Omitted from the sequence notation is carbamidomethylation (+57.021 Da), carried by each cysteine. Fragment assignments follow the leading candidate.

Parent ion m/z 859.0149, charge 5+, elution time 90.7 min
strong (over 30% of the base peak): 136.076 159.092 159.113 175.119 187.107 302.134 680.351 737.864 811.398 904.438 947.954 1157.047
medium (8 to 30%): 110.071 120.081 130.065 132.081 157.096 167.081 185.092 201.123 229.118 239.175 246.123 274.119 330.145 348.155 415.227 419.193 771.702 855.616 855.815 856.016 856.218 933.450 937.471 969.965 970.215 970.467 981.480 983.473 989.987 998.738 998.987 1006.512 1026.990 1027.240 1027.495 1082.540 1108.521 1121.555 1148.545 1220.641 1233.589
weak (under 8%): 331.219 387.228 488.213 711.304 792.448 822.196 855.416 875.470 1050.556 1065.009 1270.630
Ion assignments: [(175.119, "y1 +R"), (331.219, "y2 +R"), (680.351, "y10^2+"), (737.864, "y11^2+ +D"), (811.398, "y12^2+ +F"), (904.438, "y13^2+ +W"), (947.954, "y14^2+ +S"), (983.473, "y15^2+ +A"), (1065.009, "y16^2+ +Y"), (1108.521, "y17^2+ +S"), (1157.047, "y18^2+ +P"), (771.702, "y18^3+"), (1121.555, "y27^3+"), (187.107, "b2 +SV"), (302.134, "b3 +D"), (933.450, "b17^2+"), (989.987, "b18^2+ +I"), (792.448, "y6-NH3"), (981.480, "b18-NH3^2+"), (1233.589, "b23-H2O^2+"), (159.113, "a2"), (855.416, "prec-H2O^5+"), (855.616, "prec-NH3^5+"), (157.096, "int. PS-CO"), (167.081, "int. PS-H2O"), (185.092, "int. PS"), (201.123, "int. VT"), (229.118, "int. DL"), (246.123, "int. SW-CO"), (274.119, "int. SW"), (330.145, "int. PSY-H2O"), (348.155, "int. PSY"), (419.193, "int. PSYA"), (110.071, "imm. H"), (120.081, "imm. F"), (136.076, "imm. Y"), (159.092, "imm. W"), (855.815, "prec-NH3^5+ isotope"), (856.016, "prec-NH3^5+ 2nd isotope"), (856.218, "prec-NH3^5+ 3rd isotope")]
Rank 1: SVDLGEDNVTEQTNHIIIPSYASWFDYNCIHVIERR
Confidence in the match: high, 90%
Theoretical neutral mass: 4290.0440 Da; Explained intensity: 81%; Bonds covered: 15 of 35; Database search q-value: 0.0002; Taxon: Homo sapiens; Measured neutral mass: 4290.038 Da; Stretches of unproven order: S1-V2, L4-V9, T10-I17, Y27-E34

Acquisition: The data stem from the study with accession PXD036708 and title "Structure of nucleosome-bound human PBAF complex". The sample was taken from Homo sapiens. Digestion enzyme: trypsin. The spectra come from Q Exactive, and fragmentation was by HCD.